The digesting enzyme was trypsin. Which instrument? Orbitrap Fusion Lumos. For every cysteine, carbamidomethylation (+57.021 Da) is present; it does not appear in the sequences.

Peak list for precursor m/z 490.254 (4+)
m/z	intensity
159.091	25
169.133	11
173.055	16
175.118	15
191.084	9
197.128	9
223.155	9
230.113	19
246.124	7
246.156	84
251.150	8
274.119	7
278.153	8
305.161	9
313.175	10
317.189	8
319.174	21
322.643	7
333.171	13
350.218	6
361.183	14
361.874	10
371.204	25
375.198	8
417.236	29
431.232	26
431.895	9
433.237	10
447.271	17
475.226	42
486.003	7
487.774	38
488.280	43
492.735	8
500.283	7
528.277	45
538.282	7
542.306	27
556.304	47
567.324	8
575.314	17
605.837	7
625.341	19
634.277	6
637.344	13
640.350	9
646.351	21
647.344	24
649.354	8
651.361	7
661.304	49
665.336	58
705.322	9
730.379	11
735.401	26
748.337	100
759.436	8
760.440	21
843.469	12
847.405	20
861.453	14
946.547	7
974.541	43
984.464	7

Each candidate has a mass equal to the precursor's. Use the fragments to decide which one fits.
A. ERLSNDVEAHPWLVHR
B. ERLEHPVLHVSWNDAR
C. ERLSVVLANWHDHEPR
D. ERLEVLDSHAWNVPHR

Option B, ERLEHPVLHVSWNDAR.

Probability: 99%
Annotation: 175.118 = y1+, 246.156 = y2+, 361.183 = y3+, 475.226 = y4+, 661.304 = y5+, 748.337 = y6+, 847.405 = y7+, 984.464 = y8+, 492.735 = y8++, 647.344 = y11++, 431.895 = y11+++, 528.277 = b4+, 665.336 = b5+, 333.171 = b5++, 861.453 = b7+, 431.232 = b7++, 974.541 = b8+, 487.774 = b8++, 556.304 = b9++, 371.204 = b9+++, 605.837 = b10++, 649.354 = b11++, 433.237 = b11+++, 322.643 = y5-NH3++, 640.350 = b11-H2O++, 500.283 = a4+, 637.344 = a5+, 946.547 = a8+, 486.003 = p-NH3++++, 169.133 = internal-PV-CO, 197.128 = internal-PV, 223.155 = internal-LH-CO, 246.124 = internal-SW-CO, 251.150 = internal-LH, 274.119 = internal-SW, 350.218 = internal-VLH, 447.271 = internal-HPVL, 159.091 = immonium W
Probable second peptide in the scan: RVDPVYIHLAER/3 at m/z 489.94, with 375.198 = y3+, 488.280 = y4+, 567.324 = b5+, 625.341 = y5+, 843.469 = b7+